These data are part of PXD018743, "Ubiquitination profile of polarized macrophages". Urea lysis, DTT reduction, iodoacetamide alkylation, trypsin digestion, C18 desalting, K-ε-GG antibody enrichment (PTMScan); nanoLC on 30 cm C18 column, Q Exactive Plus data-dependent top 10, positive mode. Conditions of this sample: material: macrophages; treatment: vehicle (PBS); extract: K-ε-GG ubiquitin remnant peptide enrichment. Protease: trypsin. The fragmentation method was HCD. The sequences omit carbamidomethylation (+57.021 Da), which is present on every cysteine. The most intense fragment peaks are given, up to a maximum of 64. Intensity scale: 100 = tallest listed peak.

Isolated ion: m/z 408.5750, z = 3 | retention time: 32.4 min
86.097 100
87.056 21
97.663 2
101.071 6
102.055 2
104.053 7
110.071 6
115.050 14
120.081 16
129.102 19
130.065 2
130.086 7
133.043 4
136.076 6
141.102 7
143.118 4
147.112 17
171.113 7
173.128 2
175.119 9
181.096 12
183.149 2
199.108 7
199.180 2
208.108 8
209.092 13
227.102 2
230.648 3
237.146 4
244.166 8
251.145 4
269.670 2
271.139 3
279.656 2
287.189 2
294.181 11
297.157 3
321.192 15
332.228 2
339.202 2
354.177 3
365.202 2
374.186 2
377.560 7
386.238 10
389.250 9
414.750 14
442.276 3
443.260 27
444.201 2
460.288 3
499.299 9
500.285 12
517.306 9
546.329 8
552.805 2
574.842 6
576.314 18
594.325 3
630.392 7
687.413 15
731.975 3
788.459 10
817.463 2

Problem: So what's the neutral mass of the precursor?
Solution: Subtract 1.00728 from the m/z and multiply the result by 3: 1222.703 Da.

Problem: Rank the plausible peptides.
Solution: QPLPTGLQK[GG]K - secure, 99%

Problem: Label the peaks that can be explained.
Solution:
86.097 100 imm(L/I)
87.056 21 ?
97.663 2 ?
101.071 6 a1
102.055 2 ?
104.053 7 ?
110.071 6 ?
115.050 14 ?
120.081 16 ?
129.102 19 y1-H2O
130.065 2 ?
130.086 7 y1-NH3
133.043 4 ?
136.076 6 ?
141.102 7 ?
143.118 4 internal-GL-CO
147.112 17 y1
171.113 7 internal-GL
173.128 2 ?
175.119 9 ?
181.096 12 internal-PT-H2O
183.149 2 ?
199.108 7 internal-PT
199.180 2 ?
208.108 8 b2-H2O
209.092 13 b2-NH3
227.102 2 ?
230.648 3 ?
237.146 4 ?
244.166 8 ?
251.145 4 ?
269.670 2 ?
271.139 3 ?
279.656 2 ?
287.189 2 ?
294.181 11 ?
297.157 3 ?
321.192 15 b3-H2O
332.228 2 ?
339.202 2 b3
354.177 3 ?
365.202 2 ?
374.186 2 ?
377.560 7 ?
386.238 10 ?
389.250 9 y2
414.750 14 ?
442.276 3 ?
443.260 27 y7++
444.201 2 ?
460.288 3 ?
499.299 9 y3-H2O
500.285 12 y3-NH3
517.306 9 y3
546.329 8 ?
552.805 2 ?
574.842 6 ?
576.314 18 b6-H2O
594.325 3 b6
630.392 7 y4
687.413 15 y5
731.975 3 ?
788.459 10 y6
817.463 2 ?

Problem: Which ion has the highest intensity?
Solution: The ion at m/z 86.097 is imm(L/I), corresponding to the immonium ion of leucine or isoleucine.

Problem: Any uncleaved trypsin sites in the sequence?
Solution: None were missed.